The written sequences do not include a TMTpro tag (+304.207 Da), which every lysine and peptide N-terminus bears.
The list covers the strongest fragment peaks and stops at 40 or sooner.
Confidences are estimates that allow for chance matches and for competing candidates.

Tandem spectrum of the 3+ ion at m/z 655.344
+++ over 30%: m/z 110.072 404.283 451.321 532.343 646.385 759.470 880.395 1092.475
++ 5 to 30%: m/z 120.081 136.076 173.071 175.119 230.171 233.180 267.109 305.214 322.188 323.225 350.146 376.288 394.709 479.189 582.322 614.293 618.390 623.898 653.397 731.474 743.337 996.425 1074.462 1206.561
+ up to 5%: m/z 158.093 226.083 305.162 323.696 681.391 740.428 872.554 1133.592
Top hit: VQNLLPDHEYQ[Deamidated]FR (98%)
PTMs: deamidation on Q11
Share of listed intensity explained: 80%
Backbone bonds with an ion: 10 of 12
Precursor neutral mass: 1963.010 Da
Residues whose order the peaks leave open: P6-D7, Y10-Q11
Assigned peaks: 175.119 y1; 322.188 y2; 614.293 y4; 743.337 y5; 880.395 y6; 1092.475 y8; 404.283 b1; 532.343 b2; 646.385 b3; 759.470 b4; 872.554 b5; 158.093 y1-NH3; 305.162 y2-NH3; 1074.462 y8-H2O; 376.288 a1; 618.390 a3; 731.474 a4; 267.109 int. HE; 350.146 int. PDH; 479.189 int. PDHE; 110.072 Imm-H; 120.081 Imm-F; 136.076 Imm-Y; 305.214 cleaved tag

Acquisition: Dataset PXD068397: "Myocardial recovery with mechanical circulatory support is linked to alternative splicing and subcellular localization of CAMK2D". Sample: Homo sapiens. The peptides come from proteins digested with trypsin. The measurements were made on Q Exactive HF-X. These are deconvoluted peaks, so an ion of higher charge, the precursor included, can appear at its 1+ m/z.